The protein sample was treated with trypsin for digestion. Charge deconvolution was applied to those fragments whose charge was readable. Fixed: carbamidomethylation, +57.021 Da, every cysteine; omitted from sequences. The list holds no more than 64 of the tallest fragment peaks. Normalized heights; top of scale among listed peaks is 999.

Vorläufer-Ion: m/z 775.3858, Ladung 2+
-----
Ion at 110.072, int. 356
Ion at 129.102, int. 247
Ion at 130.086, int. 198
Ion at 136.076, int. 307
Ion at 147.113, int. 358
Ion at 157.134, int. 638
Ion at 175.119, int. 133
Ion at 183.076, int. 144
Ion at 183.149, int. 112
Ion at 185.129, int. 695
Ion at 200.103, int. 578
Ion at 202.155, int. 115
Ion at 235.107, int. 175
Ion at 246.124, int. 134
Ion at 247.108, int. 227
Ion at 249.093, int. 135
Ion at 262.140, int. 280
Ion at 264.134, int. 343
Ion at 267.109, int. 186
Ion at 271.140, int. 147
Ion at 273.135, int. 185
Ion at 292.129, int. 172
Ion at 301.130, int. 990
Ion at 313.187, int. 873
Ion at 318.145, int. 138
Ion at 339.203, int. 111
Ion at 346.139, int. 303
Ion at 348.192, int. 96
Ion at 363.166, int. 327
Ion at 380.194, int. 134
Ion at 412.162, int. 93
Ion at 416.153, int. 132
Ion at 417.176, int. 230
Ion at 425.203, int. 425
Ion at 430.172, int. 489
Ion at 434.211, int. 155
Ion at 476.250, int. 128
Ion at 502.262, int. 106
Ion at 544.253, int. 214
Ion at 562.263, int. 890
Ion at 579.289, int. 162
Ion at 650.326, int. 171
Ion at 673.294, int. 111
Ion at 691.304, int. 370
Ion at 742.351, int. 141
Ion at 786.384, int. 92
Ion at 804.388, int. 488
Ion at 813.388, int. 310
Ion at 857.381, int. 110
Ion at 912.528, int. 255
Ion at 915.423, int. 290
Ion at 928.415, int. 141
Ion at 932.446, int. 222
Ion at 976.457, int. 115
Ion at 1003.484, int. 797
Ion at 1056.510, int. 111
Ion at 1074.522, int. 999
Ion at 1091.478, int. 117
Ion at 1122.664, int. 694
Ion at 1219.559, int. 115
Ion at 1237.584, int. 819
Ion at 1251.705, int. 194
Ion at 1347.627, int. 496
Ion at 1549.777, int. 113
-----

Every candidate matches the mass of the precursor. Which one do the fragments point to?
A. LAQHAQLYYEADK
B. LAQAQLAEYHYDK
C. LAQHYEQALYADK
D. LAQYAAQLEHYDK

LAQYAAQLEHYDK, option D. Count the b and y ions that match: 5 for A, 7 for B, 6 for C and 13 for D.

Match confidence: very strong, 99%
Peak identities: 110.072 [imm H], 129.102 [y1-18], 130.086 [y1-17], 136.076 [imm Y], 147.113 [y1], 157.134 [a2], 185.129 [b2], 200.103 [internal-AQ], 235.107 [internal-YA], 262.140 [y2], 264.134 [internal-QY-28], 267.109 [internal-EH], 271.140 [internal-AAQ], 273.135 [internal-HY-28], 292.129 [internal-QY], 301.130 [internal-HY], 313.187 [b3], 363.166 [internal-AQY], 380.194 [internal-LEH], 412.162 [internal-EHY-18], 425.203 [y3], 430.172 [internal-EHY], 476.250 [b4], 544.253 [y4-18], 562.263 [y4], 673.294 [y5-18], 691.304 [y5], 786.384 [y6-18], 804.388 [y6], 915.423 [y7-17], 932.446 [y7], 1003.484 [y8], 1056.510 [y9-18], 1074.522 [y9], 1237.584 [y10], 1347.627 [y11-18]